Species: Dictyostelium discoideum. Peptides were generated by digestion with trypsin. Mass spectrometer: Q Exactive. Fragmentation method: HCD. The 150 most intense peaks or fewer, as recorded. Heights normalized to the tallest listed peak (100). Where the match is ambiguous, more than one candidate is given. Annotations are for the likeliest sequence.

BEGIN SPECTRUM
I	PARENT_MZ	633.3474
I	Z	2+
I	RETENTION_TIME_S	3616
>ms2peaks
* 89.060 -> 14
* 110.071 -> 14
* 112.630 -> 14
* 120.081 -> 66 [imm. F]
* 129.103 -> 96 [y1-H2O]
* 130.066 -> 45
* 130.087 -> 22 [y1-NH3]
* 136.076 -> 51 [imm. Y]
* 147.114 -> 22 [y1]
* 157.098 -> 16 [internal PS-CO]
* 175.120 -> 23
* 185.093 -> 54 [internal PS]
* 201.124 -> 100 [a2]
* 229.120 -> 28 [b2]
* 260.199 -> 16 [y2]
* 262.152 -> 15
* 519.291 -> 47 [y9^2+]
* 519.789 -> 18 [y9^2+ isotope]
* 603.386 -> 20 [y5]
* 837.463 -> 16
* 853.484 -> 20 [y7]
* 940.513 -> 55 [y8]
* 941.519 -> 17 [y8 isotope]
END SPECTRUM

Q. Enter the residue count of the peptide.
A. The peptide has 11 residues.

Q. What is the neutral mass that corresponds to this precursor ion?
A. 1264.680 Da. Working: subtract the proton mass 1.00728 from the m/z, then multiply by 2.

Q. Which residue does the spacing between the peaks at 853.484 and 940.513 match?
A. A gap of 87.029 fits serine (S), residue mass 87.032.

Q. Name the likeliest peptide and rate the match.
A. DLPSYSPFVLK
Confidence: very strong, 99%

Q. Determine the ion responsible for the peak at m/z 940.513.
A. m/z 940.513 represents y8, namely the last 8 residues (SYSPFVLK), charge 1+.

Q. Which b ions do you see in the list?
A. b2.

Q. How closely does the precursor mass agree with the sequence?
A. Compared with the calculated m/z (633.3424), the error amounts to +7.8 ppm.